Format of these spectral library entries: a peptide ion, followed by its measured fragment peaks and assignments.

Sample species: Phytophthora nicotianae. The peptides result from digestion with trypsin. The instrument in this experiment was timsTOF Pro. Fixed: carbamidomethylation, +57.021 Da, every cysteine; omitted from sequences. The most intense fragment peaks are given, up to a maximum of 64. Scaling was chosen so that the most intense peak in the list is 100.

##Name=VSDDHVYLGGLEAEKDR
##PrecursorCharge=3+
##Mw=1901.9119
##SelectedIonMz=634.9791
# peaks
mz 365.183 abund 3 (y6-18^2)
mz 418.242 abund 3 (y3)
mz 487.748 abund 3 (y9^2)
mz 527.233 abund 1
mz 545.288 abund 2
mz 547.289 abund 3 (y4)
mz 554.222 abund 3 (b5)
mz 572.949 abund 3 (y15^3)
mz 618.321 abund 10 (y5)
mz 628.978 abund 3 (parent-18^3)
mz 653.289 abund 5 (b6)
mz 675.350 abund 4 (y12^2)
mz 717.285 abund 2
mz 729.361 abund 2 (y6-18)
mz 730.352 abund 3
mz 747.369 abund 10 (y6)
mz 816.348 abund 6 (b7)
mz 836.368 abund 2
mz 858.922 abund 2 (y15^2)
mz 860.442 abund 3 (y7)
mz 887.399 abund 1
mz 901.440 abund 1 (a8)
mz 917.479 abund 2 (y8)
mz 929.451 abund 3 (b8)
mz 955.456 abund 1
mz 974.492 abund 2 (y9)
mz 1026.482 abund 1
mz 1043.480 abund 9 (b10)
mz 1051.474 abund 2
mz 1129.572 abund 2
mz 1156.562 abund 3 (b11)
mz 1486.701 abund 1
mz 1601.803 abund 1 (y14)
mz 1729.815 abund 1
mz 1803.862 abund 23 (y16)
mz 1887.880 abund 3
mz 1902.927 abund 100 (parent)
END
Match confidence: secure, 99%